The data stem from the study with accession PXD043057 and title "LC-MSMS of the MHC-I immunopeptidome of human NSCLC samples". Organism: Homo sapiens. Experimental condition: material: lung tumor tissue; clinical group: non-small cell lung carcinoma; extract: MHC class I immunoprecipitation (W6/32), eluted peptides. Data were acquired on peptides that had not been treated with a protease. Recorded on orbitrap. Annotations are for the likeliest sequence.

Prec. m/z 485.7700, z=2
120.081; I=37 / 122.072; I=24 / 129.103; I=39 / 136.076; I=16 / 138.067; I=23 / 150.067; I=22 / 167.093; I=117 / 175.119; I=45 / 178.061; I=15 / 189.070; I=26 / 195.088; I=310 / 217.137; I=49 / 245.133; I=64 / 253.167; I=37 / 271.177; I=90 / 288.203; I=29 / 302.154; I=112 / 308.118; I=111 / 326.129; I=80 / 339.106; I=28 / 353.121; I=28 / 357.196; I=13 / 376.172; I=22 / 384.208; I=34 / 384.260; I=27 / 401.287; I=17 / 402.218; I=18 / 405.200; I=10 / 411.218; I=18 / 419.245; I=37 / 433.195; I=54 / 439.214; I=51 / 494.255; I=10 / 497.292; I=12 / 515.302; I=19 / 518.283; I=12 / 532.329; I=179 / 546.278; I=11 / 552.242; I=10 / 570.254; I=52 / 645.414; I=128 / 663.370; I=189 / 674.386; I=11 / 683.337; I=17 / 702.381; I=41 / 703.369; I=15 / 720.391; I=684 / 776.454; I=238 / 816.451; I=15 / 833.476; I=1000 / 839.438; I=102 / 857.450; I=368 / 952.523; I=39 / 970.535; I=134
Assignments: {"a2": 167.093, "int. GM": 189.070, "b2": 195.088, "int. MI-28": 217.137, "int. MI": 245.133, "y2-17": 271.177, "y2": 288.203, "int. GMI": 302.154, "b3-18": 308.118, "b3": 326.129, "int. MIM": 376.172, "y3-17": 384.260, "y3": 401.287, "b7-18^2+": 411.218, "int. GMIM": 433.195, "b4": 439.214, "y4-17": 515.302, "y4": 532.329, "b5-18": 552.242, "b5": 570.254, "y5": 645.414, "b6": 683.337, "y6": 776.454, "y7-17": 816.451, "y7": 833.476, "b7": 839.438, "precursor": 970.535}
Best candidate: HGMIMLRI
Estimated probability: 99%
Monoisotopic mass: 969.5252 Da | Precursor error: +0.2 ppm | Bond coverage: 7 of 7 | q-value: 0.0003 | Protein match: Coatomer subunit delta (ARCN1, P48444) | Location: 298-305 | Species: Homo sapiens | Order taken from the database: none